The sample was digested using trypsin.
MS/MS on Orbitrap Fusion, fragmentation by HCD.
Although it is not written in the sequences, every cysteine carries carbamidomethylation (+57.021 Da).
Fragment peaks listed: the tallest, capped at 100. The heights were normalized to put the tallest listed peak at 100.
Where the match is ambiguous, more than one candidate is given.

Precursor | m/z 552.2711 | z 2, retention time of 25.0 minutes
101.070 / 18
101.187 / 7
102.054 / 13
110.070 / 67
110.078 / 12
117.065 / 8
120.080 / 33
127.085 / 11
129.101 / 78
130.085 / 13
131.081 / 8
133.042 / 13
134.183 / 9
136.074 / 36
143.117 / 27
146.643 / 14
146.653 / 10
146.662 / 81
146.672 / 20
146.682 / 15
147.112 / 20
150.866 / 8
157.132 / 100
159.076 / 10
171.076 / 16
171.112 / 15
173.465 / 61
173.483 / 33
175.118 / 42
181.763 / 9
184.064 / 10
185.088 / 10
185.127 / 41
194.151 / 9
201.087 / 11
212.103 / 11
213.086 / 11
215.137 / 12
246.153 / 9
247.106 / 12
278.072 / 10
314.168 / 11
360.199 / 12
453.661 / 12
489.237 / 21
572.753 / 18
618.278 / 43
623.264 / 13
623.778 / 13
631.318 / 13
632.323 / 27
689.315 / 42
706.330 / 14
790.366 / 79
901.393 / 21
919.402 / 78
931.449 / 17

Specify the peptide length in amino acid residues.
The peptide is 10 residues long.

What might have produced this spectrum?
ALETAEENAR - confident, 99%

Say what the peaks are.
102.054  imm. E
157.132  a2
175.118  y1
185.127  b2
246.153  y2
314.168  b3
360.199  y3
489.237  y4
618.278  y5
689.315  y6
790.366  y7
901.393  y8-H2O
919.402  y8

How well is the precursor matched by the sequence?
Compared with the calculated m/z (552.2700), the error amounts to +2.0 ppm.

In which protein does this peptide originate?
Protein-lysine N-trimethyltransferase SMYD5 (H4Q32_020687, A0ABQ8M1D7), residues 75 to 84.